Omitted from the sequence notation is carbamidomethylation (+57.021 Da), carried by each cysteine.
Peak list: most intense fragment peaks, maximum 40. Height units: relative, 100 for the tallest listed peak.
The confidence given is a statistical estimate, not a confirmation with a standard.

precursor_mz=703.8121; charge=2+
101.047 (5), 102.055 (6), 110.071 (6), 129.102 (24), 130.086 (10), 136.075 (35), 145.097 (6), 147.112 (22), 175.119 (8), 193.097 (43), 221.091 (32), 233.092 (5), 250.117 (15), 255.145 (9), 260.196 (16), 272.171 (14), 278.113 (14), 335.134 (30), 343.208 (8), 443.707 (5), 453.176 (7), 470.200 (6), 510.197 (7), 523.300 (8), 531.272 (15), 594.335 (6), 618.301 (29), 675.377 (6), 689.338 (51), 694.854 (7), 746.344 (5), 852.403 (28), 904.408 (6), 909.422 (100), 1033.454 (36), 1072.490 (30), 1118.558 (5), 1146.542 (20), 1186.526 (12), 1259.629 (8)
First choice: GYNYGYASGMAPR (99%)
Modifications: none
Chemical formula: C62H87N17O19S
Precursor mass error: +0.8 ppm
Intensity explained: 67%
Backbone bonds with an ion: 10 of 12
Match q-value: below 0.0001
Protein: Subtilisin-like protease SBT2.5 (AXG93_4542s1220, A0A176W233)
Residues: 277-289
Taxon: Marchantia polymorpha
Stretches of unproven order: G1-Y2, G9-M10
Annotated peaks: 175.119 y1+, 272.171 y2+, 343.208 y3+, 531.272 y5+, 618.301 y6+, 689.338 y7+, 852.403 y8+, 909.422 y9+, 1072.490 y10+, 1186.526 y11+, 221.091 b2+, 335.134 b3+, 255.145 y2-NH3+, 193.097 a2+, 250.117 internal YN-CO, 278.113 internal YN, 136.075 Imm-Y

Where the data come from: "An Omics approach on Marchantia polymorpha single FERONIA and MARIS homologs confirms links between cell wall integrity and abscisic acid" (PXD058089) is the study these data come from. The sample analysed here came from Marchantia polymorpha. Sample details: run type: fraction series; material: thallus with rhizoids; pooled conditions: Tak-1, Tak-2, Mpfer-1, Mpmri-1; extract: strong cation exchange fractionation; fraction: SCX fraction 8. The peptides come from proteins digested with trypsin. Instrument = Q Exactive Plus; fragmentation = HCD.